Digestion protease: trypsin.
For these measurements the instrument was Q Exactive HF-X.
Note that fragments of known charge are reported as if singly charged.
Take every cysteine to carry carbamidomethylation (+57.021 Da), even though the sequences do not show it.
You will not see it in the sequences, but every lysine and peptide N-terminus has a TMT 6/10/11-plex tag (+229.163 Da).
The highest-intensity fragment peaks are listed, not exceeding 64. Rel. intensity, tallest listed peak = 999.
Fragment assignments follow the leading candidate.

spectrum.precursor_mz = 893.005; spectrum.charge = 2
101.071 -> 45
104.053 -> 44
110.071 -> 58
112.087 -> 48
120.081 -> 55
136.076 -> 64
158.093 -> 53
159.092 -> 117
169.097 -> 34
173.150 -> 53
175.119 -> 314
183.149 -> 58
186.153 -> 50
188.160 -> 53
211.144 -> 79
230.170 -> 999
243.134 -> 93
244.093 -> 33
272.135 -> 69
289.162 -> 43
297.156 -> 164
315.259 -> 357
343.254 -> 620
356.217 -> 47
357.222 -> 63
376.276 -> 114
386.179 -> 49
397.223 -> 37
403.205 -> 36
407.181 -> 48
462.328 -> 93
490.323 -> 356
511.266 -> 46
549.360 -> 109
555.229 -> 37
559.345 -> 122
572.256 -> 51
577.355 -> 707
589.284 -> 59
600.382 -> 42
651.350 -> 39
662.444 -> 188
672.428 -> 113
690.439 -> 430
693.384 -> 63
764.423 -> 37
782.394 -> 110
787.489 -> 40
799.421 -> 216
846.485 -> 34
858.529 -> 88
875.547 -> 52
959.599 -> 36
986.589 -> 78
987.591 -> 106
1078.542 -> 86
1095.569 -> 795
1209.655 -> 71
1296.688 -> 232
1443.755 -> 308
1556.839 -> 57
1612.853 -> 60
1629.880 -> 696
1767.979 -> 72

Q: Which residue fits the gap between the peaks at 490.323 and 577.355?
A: A residue mass of 87.032, that of serine (S), matches the observed gap of 87.032.

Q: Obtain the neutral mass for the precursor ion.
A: It comes to 1783.995 Da, via (m/z − 1.00728) × 2.

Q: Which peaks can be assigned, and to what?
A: 175.119 [y_1], 289.162 [y_2], 403.205 [y_3], 589.284 [y_4], 799.421 [y_6], 1095.569 [y_9], 343.254 [b_1], 490.323 [b_2], 577.355 [b_3], 690.439 [b_4], 787.489 [b_5], 858.529 [b_6], 986.589 [b_7], 158.093 [y_1-NH3], 272.135 [y_2-NH3], 386.179 [y_3-NH3], 572.256 [y_4-NH3], 782.394 [y_6-NH3], 1078.542 [y_9-NH3], 559.345 [b_3-H2O], 672.428 [b_4-H2O], 315.259 [a_1], 462.328 [a_2], 549.360 [a_3], 662.444 [a_4], 169.097 [internal PA], 183.149 [internal LP-CO], 211.144 [internal LP], 297.156 [internal PAQ], 397.223 [internal PLW], 511.266 [internal PLWN], 101.071 [Imm-Q], 112.087 [Imm-R-NH3], 120.081 [Imm-F], 159.092 [Imm-W], 230.170 [whole tag]

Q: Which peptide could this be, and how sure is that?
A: LFSLPAQPLWNNR - 99%

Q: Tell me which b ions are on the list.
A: b1, b2, b3, b4, b5, b6 and b7.

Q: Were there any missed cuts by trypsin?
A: Zero missed sites.

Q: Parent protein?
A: Double-strand-break repair protein rad21 homolog (RAD21, O60216), residues 372 to 384.

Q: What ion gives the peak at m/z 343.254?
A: At m/z 343.254 the ion is b_1, which denotes the first residue (L), charge 1+.